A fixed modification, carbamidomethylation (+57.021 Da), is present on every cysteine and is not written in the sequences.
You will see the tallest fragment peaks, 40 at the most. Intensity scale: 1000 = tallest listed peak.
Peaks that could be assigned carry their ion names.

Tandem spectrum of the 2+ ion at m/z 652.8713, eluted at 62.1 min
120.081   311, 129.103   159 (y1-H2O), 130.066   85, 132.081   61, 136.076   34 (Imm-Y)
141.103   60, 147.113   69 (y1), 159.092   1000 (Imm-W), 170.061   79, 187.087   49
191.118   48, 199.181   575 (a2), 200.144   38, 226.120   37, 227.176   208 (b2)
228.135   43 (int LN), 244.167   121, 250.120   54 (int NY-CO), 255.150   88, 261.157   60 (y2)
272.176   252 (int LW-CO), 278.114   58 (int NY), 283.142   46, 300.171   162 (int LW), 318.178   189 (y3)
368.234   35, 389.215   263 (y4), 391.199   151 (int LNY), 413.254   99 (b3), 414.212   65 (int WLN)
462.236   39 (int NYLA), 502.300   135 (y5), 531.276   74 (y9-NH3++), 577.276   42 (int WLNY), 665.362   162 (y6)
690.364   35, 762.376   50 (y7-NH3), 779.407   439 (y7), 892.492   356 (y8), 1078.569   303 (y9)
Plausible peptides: {"LLWLNYLAGNK": "firm, 99%"}
Mass error: -0.6 ppm; Explained intensity: 82%; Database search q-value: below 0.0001; Organism: Gibberella zeae

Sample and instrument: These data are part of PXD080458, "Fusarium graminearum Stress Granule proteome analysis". The sample derives from Fusarium graminearum. Sample details: extract: stress granule-enriched fraction. Proteolysis: trypsin. Measured on Q Exactive.